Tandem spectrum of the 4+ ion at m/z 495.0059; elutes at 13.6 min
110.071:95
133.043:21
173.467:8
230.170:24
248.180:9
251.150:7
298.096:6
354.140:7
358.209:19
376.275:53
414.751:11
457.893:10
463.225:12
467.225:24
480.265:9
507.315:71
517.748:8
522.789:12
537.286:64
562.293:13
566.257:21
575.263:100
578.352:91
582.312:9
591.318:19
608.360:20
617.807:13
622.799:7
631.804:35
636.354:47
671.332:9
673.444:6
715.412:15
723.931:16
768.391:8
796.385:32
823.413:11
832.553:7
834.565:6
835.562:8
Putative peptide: [+229.1629]-YSGVC[+57.0215]HTDLHAMK[+229.1629] (very strong, 99%)
Modifications: a TMT 6/10/11-plex tag on the N-terminus, carbamidomethylation on C5 and a TMT 6/10/11-plex tag on K13
Formula: C80[13C]8H139N21[15N]2O24S2
Precursor mass error: -3.5 ppm
Explained intensity: 88%
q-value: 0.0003
Protein: alcohol dehydrogenase (CTHT_0004620, G0RXX4)
Position in protein: 43-55
Observed mass: 1975.994 Da
Peak identities: immonium H (110.071) | immonium C(cam) (133.043) | tag ion (230.170) | internal LH (251.150) | internal C[+57.0215]H (298.096) | internal HTD (354.140) | y4++ (358.209) | y1 (376.275) | y5++ (414.751) | b6++ (467.225) | b2 (480.265) | y2 (507.315) | b7++ (517.748) | y7++ (522.789) | b3 (537.286) | b8-H2O++ (566.257) | b8++ (575.263) | y3 (578.352) | y8-H2O++ (582.312) | y8++ (591.318) | a4 (608.360) | b9-H2O++ (622.799) | b9++ (631.804) | b4 (636.354) | y9++ (671.332) | y4 (715.412) | a5 (768.391) | b5 (796.385)

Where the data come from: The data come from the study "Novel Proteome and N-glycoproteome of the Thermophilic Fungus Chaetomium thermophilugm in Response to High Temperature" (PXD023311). The biological source of the sample is Thermochaetoides thermophila. Sample details: strain: CGMCC 3.17990; material: mycelium; medium: CCM medium; time: 3 days growth; temperature: 30, 50 and 55 °C mixed in one TMT set; fraction: 1. Digestion enzyme: trypsin. Setup: Q Exactive Plus, HCD.